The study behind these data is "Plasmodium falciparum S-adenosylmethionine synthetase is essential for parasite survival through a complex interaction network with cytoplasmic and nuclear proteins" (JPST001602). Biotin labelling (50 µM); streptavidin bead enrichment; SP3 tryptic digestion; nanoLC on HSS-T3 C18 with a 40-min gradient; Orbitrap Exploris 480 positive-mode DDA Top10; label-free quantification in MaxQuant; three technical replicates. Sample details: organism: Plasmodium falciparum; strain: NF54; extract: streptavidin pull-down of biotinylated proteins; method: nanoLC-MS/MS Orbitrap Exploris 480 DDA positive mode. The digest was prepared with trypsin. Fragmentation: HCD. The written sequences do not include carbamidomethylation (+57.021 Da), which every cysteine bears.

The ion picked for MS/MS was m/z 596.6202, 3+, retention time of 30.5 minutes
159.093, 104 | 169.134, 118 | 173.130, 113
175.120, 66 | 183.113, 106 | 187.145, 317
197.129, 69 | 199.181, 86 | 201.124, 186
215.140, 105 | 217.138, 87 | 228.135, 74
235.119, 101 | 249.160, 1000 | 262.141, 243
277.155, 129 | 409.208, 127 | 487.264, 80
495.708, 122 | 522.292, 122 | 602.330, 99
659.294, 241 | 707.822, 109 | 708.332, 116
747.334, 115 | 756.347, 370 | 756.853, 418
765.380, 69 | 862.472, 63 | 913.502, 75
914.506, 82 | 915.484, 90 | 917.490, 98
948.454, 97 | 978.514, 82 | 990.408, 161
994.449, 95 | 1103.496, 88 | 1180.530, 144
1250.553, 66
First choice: YLPPHWNDQDLFDK
Certainty: 99%
Mods: none
Molecular formula: C84H114N20O24
Monoisotopic mass: 1786.8315 Da
Precursor error: +4.1 ppm
Bond coverage: 9 of 13
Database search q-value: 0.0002
Neutral mass: 1786.839 Da
Marked peaks:
y2	262.141
y3	409.208
y4	522.292
y6	765.380
y8	994.449
y9	1180.530
y10++	659.294
y11++	707.822
y12++	756.347
b2	277.155
y12-H2O++	747.334
a2	249.160
internal-PH	235.119
immonium W	159.093
y12++ 13C	756.853